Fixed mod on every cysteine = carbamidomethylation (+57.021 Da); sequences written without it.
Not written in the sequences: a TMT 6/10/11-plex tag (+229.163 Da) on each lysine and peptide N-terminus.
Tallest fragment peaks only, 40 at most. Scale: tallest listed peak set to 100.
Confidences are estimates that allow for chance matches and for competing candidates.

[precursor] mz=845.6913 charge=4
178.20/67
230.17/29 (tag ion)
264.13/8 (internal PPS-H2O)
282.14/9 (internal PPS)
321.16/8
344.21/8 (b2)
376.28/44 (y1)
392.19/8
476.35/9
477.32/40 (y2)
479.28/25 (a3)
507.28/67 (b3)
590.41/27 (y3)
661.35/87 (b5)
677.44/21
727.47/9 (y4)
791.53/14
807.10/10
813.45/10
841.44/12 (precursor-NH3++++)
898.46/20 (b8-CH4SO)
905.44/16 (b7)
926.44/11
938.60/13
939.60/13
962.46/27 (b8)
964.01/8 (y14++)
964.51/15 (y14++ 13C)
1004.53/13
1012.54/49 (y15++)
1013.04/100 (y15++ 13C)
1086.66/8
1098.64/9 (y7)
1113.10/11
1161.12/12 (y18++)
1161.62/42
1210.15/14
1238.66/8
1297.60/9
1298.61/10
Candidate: GGYPGPM(+15.99)GPPSIPPSFRPEDELEHLTK
How sure: almost certain
Mods: oxidation on M7
Elemental formula: C147[13C]8H237N35[15N]2O45S
Monoisotopic mass: 3378.7324 Da
Precursor mass error: +1.1 ppm
Intensity explained: 68%
Bonds covered: 13 of 26
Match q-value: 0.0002
Protein: Lipoma-preferred partner homolog (Lpp, Q8BFW7)
Observed mass: 3378.736 Da

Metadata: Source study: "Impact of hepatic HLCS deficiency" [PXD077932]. Sample origin: Mus musculus. Study of how liver-specific loss of the biotin ligase Hlcs, which removes all biotin-dependent carboxylation, changes the liver proteome. Livers of 24 h fasted Hlcs floxed mice injected with eGFP (control) or iCre virus were pooled in one TMT 10-plex set and fractionated into 24 fractions. Protein cleavage by trypsin. Precursors were fragmented using HCD; instrument: Orbitrap Fusion Lumos.